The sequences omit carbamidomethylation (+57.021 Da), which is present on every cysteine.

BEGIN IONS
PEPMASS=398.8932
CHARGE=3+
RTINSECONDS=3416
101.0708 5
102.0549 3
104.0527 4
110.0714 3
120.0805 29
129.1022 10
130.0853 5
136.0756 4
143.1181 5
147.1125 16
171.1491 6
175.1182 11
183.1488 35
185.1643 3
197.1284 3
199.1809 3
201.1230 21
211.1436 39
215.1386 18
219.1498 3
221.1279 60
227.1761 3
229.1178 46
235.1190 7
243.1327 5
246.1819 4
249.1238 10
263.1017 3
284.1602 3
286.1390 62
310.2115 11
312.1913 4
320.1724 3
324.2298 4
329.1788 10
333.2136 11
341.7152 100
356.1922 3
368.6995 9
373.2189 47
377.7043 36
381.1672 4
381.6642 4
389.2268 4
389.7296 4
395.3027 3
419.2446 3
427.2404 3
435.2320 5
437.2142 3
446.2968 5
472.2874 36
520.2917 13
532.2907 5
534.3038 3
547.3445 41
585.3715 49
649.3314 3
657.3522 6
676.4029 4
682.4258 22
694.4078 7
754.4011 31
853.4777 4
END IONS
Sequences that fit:
  IEVVPHTLMR, confident, 99%
Modified residues: none | Formula: C53H91N15O14S | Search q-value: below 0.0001 | Measured neutral mass: 1193.658 Da | Order not fixed by the main ion series: I1-E2, L8-M9
What each peak is: 175.1182 -> y1, 419.2446 -> y3, 520.2917 -> y4, 657.3522 -> y5, 329.1788 -> y5(2+), 754.4011 -> y6, 377.7043 -> y6(2+), 853.4777 -> y7, 427.2404 -> y7(2+), 243.1327 -> b2, 320.1724 -> y5-H2O(2+), 368.6995 -> y6-H2O(2+), 532.2907 -> y9-H2O(2+), 215.1386 -> a2, 102.0549 -> imm E, 104.0527 -> imm M, 110.0714 -> imm H
Further peaks fit a co-eluting peptide: LPLVPTR/2 at m/z 398.26, with 211.1436 -> b2, 324.2298 -> b3, 373.2189 -> y3, 472.2874 -> y4, 585.3715 -> y5, 682.4258 -> y6

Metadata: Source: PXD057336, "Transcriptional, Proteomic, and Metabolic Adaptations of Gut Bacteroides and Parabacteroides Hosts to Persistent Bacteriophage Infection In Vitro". Proteins were proteolysed with trypsin. Fragmentation was carried out by HCD, with Orbitrap Exploris 480 as the instrument.